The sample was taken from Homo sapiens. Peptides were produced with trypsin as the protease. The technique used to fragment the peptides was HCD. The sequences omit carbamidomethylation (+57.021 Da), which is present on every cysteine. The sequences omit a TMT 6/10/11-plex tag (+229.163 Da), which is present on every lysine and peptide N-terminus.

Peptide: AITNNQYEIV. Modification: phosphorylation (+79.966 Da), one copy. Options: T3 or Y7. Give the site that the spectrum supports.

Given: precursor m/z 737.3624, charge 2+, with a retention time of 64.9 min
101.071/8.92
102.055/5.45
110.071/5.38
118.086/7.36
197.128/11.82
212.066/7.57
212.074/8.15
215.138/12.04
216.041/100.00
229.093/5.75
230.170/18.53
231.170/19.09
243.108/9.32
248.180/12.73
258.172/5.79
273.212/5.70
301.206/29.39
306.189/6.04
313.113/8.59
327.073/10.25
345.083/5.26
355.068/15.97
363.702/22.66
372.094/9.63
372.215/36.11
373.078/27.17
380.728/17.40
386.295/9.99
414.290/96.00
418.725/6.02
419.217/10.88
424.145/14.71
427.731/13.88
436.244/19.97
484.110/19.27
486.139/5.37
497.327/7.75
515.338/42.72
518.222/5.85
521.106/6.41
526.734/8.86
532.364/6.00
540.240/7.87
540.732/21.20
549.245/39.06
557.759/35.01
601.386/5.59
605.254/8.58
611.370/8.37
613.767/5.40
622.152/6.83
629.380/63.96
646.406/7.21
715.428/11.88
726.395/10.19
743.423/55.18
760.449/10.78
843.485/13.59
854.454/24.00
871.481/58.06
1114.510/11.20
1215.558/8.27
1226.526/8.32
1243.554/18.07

Answer: Y7 (AITNNQY[+79.9663]EIV). On the basis of b(4) at 629.380, b(5) at 743.423 and b(6) at 871.481, the site that fits is Y7, not T3.

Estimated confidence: very strong
Peak assignments: 118.086 [y(1) +V]; 231.170 [y(2) +I]; 301.206 [b(1) +A]; 414.290 [b(2) +I]; 515.338 [b(3) +T]; 629.380 [b(4) +N]; 743.423 [b(5) +N]; 871.481 [b(6) +Q]; 1114.510 [b(7) +Y[+79.9663]]; 1243.554 [b(8) +E]; 497.327 [b(3)-H2O]; 611.370 [b(4)-H2O]; 726.395 [b(5)-NH3]; 854.454 [b(6)-NH3]; 1226.526 [b(8)-NH3]; 273.212 [a(1)]; 386.295 [a(2)]; 601.386 [a(4)]; 715.428 [a(5)]; 843.485 [a(6)]; 1215.558 [a(8)]; 197.128 [int(IT-H2O)]; 215.138 [int(IT)]; 229.093 [int(NN)]; 243.108 [int(NQ)]; 345.083 [int(Y[+79.9663]E-CO)]; 355.068 [int(Y[+79.9663]E-H2O)]; 372.094 [int(QY[+79.9663])]; 373.078 [int(Y[+79.9663]E)]; 486.139 [int(NQY[+79.9663])]; 101.071 [immonium Q]; 102.055 [immonium E]; 216.041 [immonium Y(ph)]; 230.170 [whole tag]